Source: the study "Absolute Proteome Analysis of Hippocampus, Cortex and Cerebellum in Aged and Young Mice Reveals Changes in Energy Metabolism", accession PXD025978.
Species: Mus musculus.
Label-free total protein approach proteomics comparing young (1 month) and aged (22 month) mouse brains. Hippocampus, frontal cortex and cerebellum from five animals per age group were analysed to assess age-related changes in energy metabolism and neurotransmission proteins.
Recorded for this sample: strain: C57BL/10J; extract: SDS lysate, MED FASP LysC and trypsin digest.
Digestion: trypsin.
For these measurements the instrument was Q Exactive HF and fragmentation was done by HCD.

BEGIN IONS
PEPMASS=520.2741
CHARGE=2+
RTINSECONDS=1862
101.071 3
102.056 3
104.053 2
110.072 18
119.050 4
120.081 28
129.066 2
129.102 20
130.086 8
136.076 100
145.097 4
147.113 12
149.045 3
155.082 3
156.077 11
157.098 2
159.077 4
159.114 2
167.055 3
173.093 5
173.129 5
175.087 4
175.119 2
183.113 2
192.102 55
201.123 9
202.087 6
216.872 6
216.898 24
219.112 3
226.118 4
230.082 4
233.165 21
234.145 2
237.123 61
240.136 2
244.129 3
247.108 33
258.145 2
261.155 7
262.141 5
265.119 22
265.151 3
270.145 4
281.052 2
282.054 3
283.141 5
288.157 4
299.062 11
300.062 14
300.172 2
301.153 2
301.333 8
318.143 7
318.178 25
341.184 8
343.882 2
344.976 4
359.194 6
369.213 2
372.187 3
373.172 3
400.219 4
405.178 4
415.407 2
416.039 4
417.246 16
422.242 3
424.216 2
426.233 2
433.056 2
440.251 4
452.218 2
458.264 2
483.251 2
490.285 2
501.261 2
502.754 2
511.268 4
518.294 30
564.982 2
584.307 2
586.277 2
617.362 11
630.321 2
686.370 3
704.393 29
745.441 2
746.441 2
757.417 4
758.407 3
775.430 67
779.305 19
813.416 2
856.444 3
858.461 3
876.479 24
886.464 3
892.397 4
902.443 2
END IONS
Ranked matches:
#1 YTASVTVGNK: high
Intensity explained: 61% | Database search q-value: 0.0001 | Source protein: Rho-related GTP-binding protein RhoF (Rhof, Q8BYP3) | Protein positions: 56-65 | Precursor neutral mass: 1038.534 Da
Peaks accounted for:
136.076	imm Y
775.430	y8
237.123	a2
247.108	b2-H2O
518.294	y5
704.393	y7
318.178	y3
876.479	y9
265.119	b2
129.102	y1-H2O
417.246	y4
147.113	y1
617.362	y6
201.123	VT internal
130.086	y1-NH3
261.155	y2
318.143	b3-H2O
359.194	TASV internal
173.093	TA internal
173.129	VT-CO internal
159.077	AS internal
405.178	b4-H2O
511.268	precursor-H2O(2+)
288.157	SVT internal
145.097	TA-CO internal
400.219	y4-NH3
757.417	y8-H2O
270.145	SVT-H2O internal
758.407	y8-NH3
858.461	y9-H2O
244.129	y2-NH3
155.082	TA-H2O internal
372.187	TVGN internal
240.136	ASV-H2O internal
258.145	ASV internal
301.153	y3-NH3
183.113	VT-H2O internal
157.098	VG internal